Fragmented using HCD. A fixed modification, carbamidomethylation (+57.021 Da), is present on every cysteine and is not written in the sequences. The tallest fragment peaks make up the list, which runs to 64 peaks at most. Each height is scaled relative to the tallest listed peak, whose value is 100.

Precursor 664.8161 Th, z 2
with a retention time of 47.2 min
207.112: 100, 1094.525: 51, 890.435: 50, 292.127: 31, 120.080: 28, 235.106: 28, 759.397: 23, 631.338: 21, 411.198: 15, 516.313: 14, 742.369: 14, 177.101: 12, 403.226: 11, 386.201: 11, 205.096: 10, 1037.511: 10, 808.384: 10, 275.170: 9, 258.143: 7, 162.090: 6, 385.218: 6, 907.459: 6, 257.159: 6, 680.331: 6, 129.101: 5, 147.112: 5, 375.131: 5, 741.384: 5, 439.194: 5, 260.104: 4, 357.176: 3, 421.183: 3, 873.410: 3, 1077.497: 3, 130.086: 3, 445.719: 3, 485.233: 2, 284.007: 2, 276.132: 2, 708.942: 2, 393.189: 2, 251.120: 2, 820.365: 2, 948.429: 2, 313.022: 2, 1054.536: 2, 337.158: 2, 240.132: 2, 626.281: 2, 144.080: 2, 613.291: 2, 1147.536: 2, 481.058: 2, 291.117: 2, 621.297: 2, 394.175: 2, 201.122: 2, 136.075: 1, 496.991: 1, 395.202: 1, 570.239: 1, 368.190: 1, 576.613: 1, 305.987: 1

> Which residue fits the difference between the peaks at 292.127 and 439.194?
gap=147.067; residue=phenylalanine (F); residue mass=147.068

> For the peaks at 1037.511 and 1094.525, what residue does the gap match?
The residue mass of glycine (G) is 57.021, which matches the gap of 57.014.

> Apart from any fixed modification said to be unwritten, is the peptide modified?
None to report.

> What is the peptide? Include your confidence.
SFGFMQDLQQK
Conf.: confident, 99%

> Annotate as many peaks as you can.
a2 = 207.11, y9 = 1094.53, y7 = 890.44, b3 = 292.13, immonium F = 120.08, b2 = 235.11, y6 = 759.40, y5 = 631.34, a4 = 411.20, y4 = 516.31, y6-NH3 = 742.37, internal FG-CO = 177.10, y3 = 403.23, y3-NH3 = 386.20, internal FG = 205.10, y8 = 1037.51, y2 = 275.17, y2-NH3 = 258.14, y3-H2O = 385.22, y2-H2O = 257.16, y1-H2O = 129.10, y1 = 147.11, internal MQD = 375.13, y6-H2O = 741.38, b4 = 439.19, internal MQ = 260.10, internal QDL = 357.18, b4-H2O = 421.18, y7-NH3 = 873.41, y9-NH3 = 1077.50, y1-NH3 = 130.09, y7++ = 445.72, internal QDLQ = 485.23, y10++ = 621.30, b5 = 570.24

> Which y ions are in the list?
y1, y2, y3, y4, y5, y6, y7, y8, y9 and y10.